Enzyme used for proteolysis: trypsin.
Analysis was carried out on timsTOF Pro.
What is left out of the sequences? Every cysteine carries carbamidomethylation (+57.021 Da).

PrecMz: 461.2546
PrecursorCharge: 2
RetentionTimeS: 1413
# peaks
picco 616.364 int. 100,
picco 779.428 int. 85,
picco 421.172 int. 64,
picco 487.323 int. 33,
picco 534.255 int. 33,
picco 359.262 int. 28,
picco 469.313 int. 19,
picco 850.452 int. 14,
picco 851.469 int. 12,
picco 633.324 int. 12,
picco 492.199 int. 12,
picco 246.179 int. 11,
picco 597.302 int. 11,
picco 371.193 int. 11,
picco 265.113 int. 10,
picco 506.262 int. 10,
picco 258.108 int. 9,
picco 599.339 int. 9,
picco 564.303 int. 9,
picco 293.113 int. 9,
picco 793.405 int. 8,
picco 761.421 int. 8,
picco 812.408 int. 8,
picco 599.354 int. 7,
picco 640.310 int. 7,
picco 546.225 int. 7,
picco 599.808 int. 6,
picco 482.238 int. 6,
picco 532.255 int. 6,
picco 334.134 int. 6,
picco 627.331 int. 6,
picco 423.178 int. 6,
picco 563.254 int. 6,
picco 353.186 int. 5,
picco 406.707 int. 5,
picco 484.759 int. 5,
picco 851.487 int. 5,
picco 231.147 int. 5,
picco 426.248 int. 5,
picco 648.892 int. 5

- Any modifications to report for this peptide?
  No.

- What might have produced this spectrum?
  {"AAYEQIVK": "90%"}

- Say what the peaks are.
  246.179 y2
359.262 y3
487.323 y4
616.364 y5
779.428 y6
850.452 y7
563.254 b5
469.313 y4-H2O
599.339 y5-NH3
761.421 y6-H2O
546.225 b5-NH3
258.108 internal EQ
293.113 internal YE
371.193 internal EQI
421.172 internal YEQ
534.255 internal YEQI

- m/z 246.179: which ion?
  It is y2 at m/z 246.179: the last 2 residues (VK), charge 1+.

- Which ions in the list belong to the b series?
  b5.